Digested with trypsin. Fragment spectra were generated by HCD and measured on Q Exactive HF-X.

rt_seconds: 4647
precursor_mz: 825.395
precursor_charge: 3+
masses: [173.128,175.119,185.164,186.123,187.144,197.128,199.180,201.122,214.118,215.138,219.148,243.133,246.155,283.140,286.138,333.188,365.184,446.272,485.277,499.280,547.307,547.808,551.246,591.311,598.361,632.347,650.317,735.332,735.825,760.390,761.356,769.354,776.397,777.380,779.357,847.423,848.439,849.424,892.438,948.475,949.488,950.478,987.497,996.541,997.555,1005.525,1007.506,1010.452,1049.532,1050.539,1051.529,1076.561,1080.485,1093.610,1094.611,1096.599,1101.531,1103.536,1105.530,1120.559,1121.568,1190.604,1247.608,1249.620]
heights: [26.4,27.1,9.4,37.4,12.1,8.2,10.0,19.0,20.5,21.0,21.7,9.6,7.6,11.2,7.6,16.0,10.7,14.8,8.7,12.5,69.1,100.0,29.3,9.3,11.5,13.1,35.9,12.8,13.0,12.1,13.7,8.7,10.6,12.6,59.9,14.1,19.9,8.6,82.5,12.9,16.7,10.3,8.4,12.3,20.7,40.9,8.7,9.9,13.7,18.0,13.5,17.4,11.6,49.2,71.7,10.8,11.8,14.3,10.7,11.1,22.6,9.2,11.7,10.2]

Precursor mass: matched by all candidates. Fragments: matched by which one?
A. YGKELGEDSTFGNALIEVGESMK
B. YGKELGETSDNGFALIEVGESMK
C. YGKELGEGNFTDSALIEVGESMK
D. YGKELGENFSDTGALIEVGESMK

A, YGKELGEDSTFGNALIEVGESMK. Totals of matched b and y ions: 13 for A, 11 for B, 10 for C and 10 for D.

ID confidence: 0.99
Ions assigned: 286.138 is int(EVG), 365.184 is y3+, 551.246 is y5+, 591.311 is b5+, 650.317 is y6+, 735.332 is b14++, 761.356 is y7-H2O+, 777.380 is b7+, 779.357 is y7+, 892.438 is y8+, 1005.525 is y9+, 1076.561 is y10+, 1080.485 is b10+, 1190.604 is y11+, 1247.608 is y12+